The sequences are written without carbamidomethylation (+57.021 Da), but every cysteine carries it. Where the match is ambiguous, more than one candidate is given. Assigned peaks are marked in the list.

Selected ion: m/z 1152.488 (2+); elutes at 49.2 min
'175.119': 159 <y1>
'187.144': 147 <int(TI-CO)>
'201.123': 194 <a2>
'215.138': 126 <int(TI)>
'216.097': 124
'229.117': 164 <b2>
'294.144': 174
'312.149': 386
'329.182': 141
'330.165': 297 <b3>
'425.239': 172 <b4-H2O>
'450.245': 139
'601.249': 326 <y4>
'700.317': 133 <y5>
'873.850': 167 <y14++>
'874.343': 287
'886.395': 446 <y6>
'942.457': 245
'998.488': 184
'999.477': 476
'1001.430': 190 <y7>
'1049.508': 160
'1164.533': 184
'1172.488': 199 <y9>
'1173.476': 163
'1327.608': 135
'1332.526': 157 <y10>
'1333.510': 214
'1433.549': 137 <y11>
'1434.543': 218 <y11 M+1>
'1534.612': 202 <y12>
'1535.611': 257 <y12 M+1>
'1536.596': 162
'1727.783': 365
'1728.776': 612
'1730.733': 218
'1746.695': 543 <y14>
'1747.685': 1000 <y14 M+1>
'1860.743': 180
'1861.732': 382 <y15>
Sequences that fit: {"EVTIN[Deamidated]PDTTCGNDWVCEHR": "70%", "EVTINPDTTCGN[Deamidated]DWVCEHR": "20%", "EVTINPDTTCGNDWVCEHR as its M+1 isotope": "5%"}

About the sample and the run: The analysed material came from Homo sapiens. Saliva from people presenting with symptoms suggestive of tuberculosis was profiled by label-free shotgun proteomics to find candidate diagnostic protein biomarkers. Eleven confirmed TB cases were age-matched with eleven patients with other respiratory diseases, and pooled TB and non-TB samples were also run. Salivary proteins methanol/chloroform precipitated, FASP trypsin digestion, C18 desalting; nanoLC C18 (60 min 6-40% acetonitrile gradient) on Q Exactive Orbitrap, top-10 data-dependent acquisition, positive mode. The sample: material: saliva. Proteolysis: trypsin. Instrument and fragmentation method: Q Exactive, HCD.